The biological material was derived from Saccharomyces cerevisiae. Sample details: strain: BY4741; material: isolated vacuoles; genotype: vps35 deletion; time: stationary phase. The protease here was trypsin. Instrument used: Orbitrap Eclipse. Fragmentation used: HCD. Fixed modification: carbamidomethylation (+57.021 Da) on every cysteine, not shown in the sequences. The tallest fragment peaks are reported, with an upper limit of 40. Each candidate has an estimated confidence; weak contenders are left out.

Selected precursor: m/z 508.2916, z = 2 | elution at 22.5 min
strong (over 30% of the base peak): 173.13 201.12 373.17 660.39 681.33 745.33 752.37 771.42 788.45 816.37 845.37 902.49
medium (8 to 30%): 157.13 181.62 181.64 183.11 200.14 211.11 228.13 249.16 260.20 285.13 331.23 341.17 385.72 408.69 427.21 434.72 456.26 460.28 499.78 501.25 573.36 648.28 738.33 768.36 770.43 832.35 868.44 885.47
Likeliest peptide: LNQSIEALK
P(correct): 99%
Modified residues: none
Monoisotopic mass: 1014.5710 Da
Precursor mass error: -2.3 ppm
Explained intensity: 34%
Bonds covered: 7 of 8
From protein: Kinesin-related protein SMY1 (SMY1, P32364)
Location: 285-293
Observed mass: 1014.569 Da
Assigned peaks: 200.14 (a2), 211.11 (b2-17), 228.13 (b2), 260.20 (y2), 331.23 (y3), 385.72 (y7-18^2+), 460.28 (y4), 499.78 (p-17^2+), 573.36 (y5), 660.39 (y6), 770.43 (y7-18), 771.42 (y7-17), 788.45 (y7), 885.47 (y8-17), 902.49 (y8)